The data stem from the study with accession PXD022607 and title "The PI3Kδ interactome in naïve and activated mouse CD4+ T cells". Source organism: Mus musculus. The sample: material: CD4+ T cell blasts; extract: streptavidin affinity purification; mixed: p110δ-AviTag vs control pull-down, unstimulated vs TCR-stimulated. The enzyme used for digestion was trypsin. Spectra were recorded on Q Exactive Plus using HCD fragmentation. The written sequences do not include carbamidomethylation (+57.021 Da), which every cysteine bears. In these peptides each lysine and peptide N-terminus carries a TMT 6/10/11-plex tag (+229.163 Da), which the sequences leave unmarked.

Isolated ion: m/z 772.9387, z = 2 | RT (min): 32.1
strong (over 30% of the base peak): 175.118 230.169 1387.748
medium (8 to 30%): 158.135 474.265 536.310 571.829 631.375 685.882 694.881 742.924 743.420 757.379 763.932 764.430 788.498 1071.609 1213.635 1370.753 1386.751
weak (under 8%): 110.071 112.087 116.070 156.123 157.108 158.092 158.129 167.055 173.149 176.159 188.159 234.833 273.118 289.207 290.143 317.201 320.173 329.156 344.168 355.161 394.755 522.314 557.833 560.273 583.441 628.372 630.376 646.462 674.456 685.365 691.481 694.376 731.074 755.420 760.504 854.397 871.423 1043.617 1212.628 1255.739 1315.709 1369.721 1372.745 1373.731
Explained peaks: 112.087 is R-NH3 immonium | 157.108 is y1-H2O | 158.092 is y1-NH3 | 175.118 is y1 | 230.169 is intact tag | 273.118 is y2-NH3 | 289.207 is a1 | 290.143 is y2 | 317.201 is b1 | 355.161 is int(PGEA) | 474.265 is y4 | 536.310 is b6^2 | 571.829 is b7^2 | 628.372 is b8^2 | 646.462 is a2 | 674.456 is b2 | 685.882 is b9^2 | 757.379 is y7 | 760.504 is a3 | 763.932 is precursor-H2O^2 | 764.430 is precursor-NH3^2 | 788.498 is b3 | 854.397 is y8-NH3 | 871.423 is y8 | 1043.617 is a6 | 1071.609 is b6 | 1255.739 is b8 | 1370.753 is b9
Best hit: SKNPGEALDR (very strong)
Modified residues: only the fixed ones
Formula: C60[13C]8H115N17[15N]2O21
Calculated mass: 1543.8724 Da
Error: -6.2 ppm
Cleavages seen: 7 of 9
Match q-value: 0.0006
Neutral mass: 1543.863 Da
Order not fixed by the main ion series: P4-E6